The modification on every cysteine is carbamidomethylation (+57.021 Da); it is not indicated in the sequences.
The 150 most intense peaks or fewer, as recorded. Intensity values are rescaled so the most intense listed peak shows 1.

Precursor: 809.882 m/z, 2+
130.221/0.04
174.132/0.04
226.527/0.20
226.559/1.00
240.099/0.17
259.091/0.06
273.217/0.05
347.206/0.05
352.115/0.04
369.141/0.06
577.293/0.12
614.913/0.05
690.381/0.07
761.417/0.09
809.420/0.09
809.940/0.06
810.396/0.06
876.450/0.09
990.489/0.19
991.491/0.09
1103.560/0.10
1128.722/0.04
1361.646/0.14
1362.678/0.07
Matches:
  EQEELNDAITEATR, 0.99
Modifications: none
Molecular formula: C65H107N19O29
Monoisotopic mass: 1617.7482 Da
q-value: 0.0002
Measured neutral mass: 1617.749 Da
Identified fragments:
* 990.489 = y_9
* 240.099 = b_2-H2O
* 1361.646 = y_12
* 577.293 = y_5
* 1103.560 = y_10
* 761.417 = y_7
* 876.450 = y_8
* 991.491 = y_9 iso1
* 690.381 = y_6
* 369.141 = b_3-H2O
* 259.091 = internal-EE
* 347.206 = y_3

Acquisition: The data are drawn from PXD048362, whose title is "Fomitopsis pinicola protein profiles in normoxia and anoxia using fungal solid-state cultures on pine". The sample comes from Fomitopsis pinicola. The protease here was trypsin. Mass spectrometer used: Orbitrap Exploris 480.